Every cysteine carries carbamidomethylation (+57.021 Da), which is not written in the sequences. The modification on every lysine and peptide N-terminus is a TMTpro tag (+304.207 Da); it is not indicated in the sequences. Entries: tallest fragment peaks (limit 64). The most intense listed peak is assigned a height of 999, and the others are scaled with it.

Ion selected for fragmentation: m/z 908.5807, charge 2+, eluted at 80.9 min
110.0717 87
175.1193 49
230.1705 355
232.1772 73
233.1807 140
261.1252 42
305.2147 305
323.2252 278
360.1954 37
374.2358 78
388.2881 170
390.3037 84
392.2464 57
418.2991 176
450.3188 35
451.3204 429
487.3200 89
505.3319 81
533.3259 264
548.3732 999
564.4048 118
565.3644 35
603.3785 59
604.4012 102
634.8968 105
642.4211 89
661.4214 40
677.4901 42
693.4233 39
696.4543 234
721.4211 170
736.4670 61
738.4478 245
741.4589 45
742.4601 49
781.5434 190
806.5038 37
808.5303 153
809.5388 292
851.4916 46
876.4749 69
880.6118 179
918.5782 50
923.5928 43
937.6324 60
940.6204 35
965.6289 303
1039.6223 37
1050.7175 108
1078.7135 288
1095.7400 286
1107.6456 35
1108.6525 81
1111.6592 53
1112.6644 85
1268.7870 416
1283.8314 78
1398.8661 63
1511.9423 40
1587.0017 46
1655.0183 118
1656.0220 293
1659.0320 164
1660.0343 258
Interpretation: IDKIW[Trp->Kynurenin]PK
Confidence: weak, 50%
Lower-ranked matches: LDKIW[Trp->Kynurenin]PK (weak, 40%)
I/L variants: identical fragment masses.
Precursor neutral mass: 1815.147 Da
Fragment matches, assuming the first: cleaved tag at 305.21, a1+ at 390.30, b1+ at 418.30, y1+ at 451.32, a2+ at 505.33, b2+ at 533.33, y2+ at 548.37, b5++ at 634.90, y5++ at 642.42, internal DKI at 661.42, y3-NH3+ at 721.42, internal KIW[Trp->Kynurenin] at 736.47, y3+ at 738.45, internal DKIW[Trp->Kynurenin] at 851.49, a3+ at 937.63, b3+ at 965.63, a4+ at 1050.72, b4+ at 1078.71, b5+ at 1268.79, y5+ at 1283.83, y6+ at 1398.87

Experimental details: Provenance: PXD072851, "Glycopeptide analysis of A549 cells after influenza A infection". The sample: organism: Homo sapiens; influenza A virus; strain: A549; material: cells; fraction: F14. enzyme=trypsin. Peptide fragmentation: HCD.